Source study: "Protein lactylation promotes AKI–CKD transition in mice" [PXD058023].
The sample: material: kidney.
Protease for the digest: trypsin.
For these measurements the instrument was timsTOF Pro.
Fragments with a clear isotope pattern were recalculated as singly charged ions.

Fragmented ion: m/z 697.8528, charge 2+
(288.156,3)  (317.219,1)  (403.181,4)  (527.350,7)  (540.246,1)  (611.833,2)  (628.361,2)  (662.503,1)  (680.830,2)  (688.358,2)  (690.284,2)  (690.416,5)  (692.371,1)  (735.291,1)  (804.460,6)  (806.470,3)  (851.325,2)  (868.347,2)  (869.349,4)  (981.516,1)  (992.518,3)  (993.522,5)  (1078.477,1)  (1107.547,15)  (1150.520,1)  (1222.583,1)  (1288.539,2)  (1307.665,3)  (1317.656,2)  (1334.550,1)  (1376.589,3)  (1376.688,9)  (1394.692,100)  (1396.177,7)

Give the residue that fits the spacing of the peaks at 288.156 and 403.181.
Subtraction gives 115.025, which matches the residue mass of aspartate (D) (115.027).

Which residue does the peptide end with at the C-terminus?
Residue: lysine (K).

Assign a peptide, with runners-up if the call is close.
SK[Lactyl]DGMNYPIAVK (probable, 90%)

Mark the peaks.
317.219 y3+
527.350 y5+
690.416 y6+
804.460 y7+
992.518 y9+
1107.547 y10+
1307.665 y11+
288.156 b2+
403.181 b3+
868.347 b7+
1078.477 b9+
851.325 b7-NH3+
1394.692 precursor+

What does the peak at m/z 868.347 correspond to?
m/z: 868.347 | Ion: b7+ | Description: the first 7 residues (SKDGMNY), charge 1+

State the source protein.
L-2-hydroxyglutarate dehydrogenase, mitochondrial (L2hgdh, Q91YP0), residues 233 to 244.